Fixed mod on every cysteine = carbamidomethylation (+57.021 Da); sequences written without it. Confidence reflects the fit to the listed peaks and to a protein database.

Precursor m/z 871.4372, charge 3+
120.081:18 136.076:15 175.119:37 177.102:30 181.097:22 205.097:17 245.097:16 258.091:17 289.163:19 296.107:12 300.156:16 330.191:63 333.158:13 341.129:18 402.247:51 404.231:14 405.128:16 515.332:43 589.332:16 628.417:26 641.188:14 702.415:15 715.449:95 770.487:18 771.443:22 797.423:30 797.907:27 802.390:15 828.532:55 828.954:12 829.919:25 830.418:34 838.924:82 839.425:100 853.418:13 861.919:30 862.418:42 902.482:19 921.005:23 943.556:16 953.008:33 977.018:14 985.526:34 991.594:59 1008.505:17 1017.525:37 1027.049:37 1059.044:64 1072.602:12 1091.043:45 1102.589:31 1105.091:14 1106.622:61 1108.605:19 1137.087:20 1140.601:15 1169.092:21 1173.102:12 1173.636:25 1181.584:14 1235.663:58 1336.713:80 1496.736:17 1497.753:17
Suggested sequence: GFAGVM[+15.9949]ETFDNTRPIVAAM[+15.9949]AVGIGR
How sure: 90%
Protein: Probable acyl-CoA dehydrogenase FadE23 (fadE23, P95186)
Location: 243-267
Precursor neutral mass: 2611.290 Da
Peak assignments:
imm. F: 120.081
y1: 175.119
a2: 177.102
b2: 205.097
b4: 333.158
y4: 402.247
y15 2+: 771.443
y16 2+: 828.954
y17 2+: 902.482
y18-CH4SO 2+: 921.005
y18 2+: 953.008
y19-CH4SO 2+: 985.526
y19 2+: 1017.525
y20-CH4SO 2+: 1059.044
y20 2+: 1091.043
y22-CH4SO 2+: 1137.087
y22 2+: 1169.092
Probably mixed in: M[+15.9949]PCTEDYLSLILNR/2 at m/z 870.92, with b2 245.097, y2 289.163, b3 405.128, y4 515.332, y5 628.417, y6 715.449, y7 828.532, y8 991.594, y9 1106.622, y10 1235.663, y11 1336.713, y12 1496.736

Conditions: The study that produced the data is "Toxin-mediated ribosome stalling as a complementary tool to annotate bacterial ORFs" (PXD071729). Sample origin: Mycobacterium tuberculosis H37Rv. Digestion was done with trypsin. Spectra were acquired on Orbitrap Eclipse.